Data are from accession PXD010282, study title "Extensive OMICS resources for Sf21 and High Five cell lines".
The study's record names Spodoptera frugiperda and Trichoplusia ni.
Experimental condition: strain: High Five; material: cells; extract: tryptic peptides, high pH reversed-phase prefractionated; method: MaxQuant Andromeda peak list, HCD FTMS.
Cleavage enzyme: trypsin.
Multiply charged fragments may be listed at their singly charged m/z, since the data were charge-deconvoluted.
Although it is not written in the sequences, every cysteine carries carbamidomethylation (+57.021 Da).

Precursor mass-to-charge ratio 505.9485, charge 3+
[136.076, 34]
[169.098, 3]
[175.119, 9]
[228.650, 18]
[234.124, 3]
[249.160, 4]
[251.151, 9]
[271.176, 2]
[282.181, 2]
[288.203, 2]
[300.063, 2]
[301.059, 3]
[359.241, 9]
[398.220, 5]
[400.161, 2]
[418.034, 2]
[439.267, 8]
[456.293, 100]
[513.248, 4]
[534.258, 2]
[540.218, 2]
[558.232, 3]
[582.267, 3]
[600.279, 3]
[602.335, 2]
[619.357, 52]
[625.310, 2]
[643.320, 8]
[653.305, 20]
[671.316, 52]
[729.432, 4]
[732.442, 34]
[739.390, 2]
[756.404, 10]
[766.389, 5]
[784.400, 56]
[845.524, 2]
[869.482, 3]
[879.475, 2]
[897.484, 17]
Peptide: LHFDSAILYPALR [near certain]
PTMs: none
Matched intensity: 94%
Bonds covered: 11 of 12
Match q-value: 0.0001
Taxon: Trichoplusia ni
Measured neutral mass: 1514.824 Da
Peak identities: [(136.076, "Imm-Y"), (169.098, "int(PA)"), (175.119, "y1"), (228.650, "y4^2+"), (251.151, "b2"), (271.176, "y2-NH3"), (282.181, "int(PAL)"), (288.203, "y2"), (359.241, "y3"), (398.220, "b3"), (400.161, "int(HFD)"), (439.267, "y4-NH3"), (456.293, "y4"), (513.248, "b4"), (582.267, "b5-H2O"), (600.279, "b5"), (602.335, "y5-NH3"), (619.357, "y5"), (643.320, "a6"), (653.305, "b6-H2O"), (671.316, "b6"), (732.442, "y6"), (756.404, "a7"), (766.389, "b7-H2O"), (784.400, "b7"), (845.524, "y7"), (879.475, "b8-H2O"), (897.484, "b8")]